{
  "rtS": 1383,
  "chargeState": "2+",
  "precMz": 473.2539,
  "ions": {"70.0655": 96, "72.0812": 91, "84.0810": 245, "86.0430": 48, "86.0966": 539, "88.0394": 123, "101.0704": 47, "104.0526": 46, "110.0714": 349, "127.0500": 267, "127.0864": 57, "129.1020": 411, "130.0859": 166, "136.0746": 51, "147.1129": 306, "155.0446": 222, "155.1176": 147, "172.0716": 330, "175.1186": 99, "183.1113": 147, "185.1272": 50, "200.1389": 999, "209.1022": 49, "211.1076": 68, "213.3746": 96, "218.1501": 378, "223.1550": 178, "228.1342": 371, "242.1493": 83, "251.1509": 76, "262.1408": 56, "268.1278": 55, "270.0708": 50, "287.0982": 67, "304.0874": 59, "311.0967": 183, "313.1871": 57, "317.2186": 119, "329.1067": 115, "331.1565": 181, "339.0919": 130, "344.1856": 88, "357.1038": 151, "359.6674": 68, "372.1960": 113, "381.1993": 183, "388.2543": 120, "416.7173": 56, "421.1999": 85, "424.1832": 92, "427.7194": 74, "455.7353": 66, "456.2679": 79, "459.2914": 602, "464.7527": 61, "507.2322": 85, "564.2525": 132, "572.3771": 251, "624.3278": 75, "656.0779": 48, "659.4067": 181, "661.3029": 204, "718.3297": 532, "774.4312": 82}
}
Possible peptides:
- GNDSIAAVAK (prob. 0.99)
Mods: none; Mass error: +0.6 ppm; Intensity explained: 52%; Bonds covered: 8 of 9; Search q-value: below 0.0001; From protein: DNA gyrase subunit A (gyrA, A0A1H4IZP8); Observed mass: 944.493 Da; Stretches of unproven order: G1-N2
Marked peaks: y2-H2O = 200.1389; y5 = 459.2914; L/I immonium = 86.0966; y1-H2O = 129.1020; y2 = 218.1501; b2 = 172.0716; y1 = 147.1129; y6 = 572.3771; K-NH3 immonium = 84.0810; b2-NH3 = 155.0446; y7 = 659.4067; y1-NH3 = 130.0859; b4-NH3 = 357.1038; D immonium = 88.0394; y4 = 388.2543; y3 = 317.2186; V immonium = 72.0812; int. AAV = 242.1493; y8 = 774.4312; b3 = 287.0982; int. AAVA = 313.1871; b3-NH3 = 270.0708

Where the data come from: Taxonomy: Maribacter sp. MAR_2009_72. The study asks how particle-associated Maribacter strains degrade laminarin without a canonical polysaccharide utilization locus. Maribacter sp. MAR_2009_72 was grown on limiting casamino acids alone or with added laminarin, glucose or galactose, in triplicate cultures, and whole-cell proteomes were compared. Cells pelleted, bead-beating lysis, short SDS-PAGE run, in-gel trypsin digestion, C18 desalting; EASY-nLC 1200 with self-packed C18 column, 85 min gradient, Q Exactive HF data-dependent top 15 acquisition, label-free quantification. Conditions of this sample: strain: MAR_2009_72 (DSM 29384); material: cells; medium: HaHa_100V with 0.3 g/L casamino acids; treatment: galactose; dose: 2 g/L; time: harvest at OD600 0.25. Proteins were subjected to digestion with trypsin. Fragment spectra were generated by HCD and measured on Q Exactive HF.